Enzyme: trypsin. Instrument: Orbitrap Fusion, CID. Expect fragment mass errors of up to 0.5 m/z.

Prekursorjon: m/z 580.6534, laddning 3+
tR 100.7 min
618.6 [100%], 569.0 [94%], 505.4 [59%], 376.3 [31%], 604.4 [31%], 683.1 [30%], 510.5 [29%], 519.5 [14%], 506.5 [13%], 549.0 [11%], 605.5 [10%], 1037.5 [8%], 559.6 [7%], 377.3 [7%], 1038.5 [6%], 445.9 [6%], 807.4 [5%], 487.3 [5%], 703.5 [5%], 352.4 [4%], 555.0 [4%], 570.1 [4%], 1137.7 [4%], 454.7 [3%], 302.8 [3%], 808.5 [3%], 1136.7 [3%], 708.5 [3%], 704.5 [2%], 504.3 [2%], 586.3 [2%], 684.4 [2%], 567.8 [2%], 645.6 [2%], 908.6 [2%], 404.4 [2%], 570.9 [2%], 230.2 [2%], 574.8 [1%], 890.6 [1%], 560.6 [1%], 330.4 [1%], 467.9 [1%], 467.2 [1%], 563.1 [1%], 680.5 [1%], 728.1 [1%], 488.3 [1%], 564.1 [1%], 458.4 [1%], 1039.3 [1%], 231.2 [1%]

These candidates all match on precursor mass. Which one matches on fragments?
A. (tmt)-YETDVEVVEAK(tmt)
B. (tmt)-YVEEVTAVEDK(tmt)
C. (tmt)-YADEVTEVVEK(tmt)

(tmt)-YADEVTEVVEK(tmt), labeled C. b and y ion matches: 2 for A, 3 for B and 12 for C.

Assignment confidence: 0.99
Peak assignments:
| m/z | ion |
|---|---|
| 302.8 | y3^2 |
| 352.4 | y4^2 |
| 376.3 | y1 |
| 377.3 | y1 isotope |
| 445.9 | b6-H2O^2 |
| 454.7 | b6^2 |
| 487.3 | y2-H2O |
| 488.3 | y2-H2O isotope |
| 505.4 | y2 |
| 506.5 | y2 isotope |
| 510.5 | b7-H2O^2 |
| 519.5 | b7^2 |
| 569.0 | b8^2 |
| 604.4 | y3 |
| 605.5 | y3 isotope |
| 618.6 | b9^2 |
| 683.1 | b10^2 |
| 703.5 | y4 |
| 704.5 | y4 isotope |
| 708.5 | b4 |
| 807.4 | b5 |
| 808.5 | b5 isotope |
| 1037.5 | b7 |
| 1038.5 | b7 isotope |
| 1136.7 | b8 |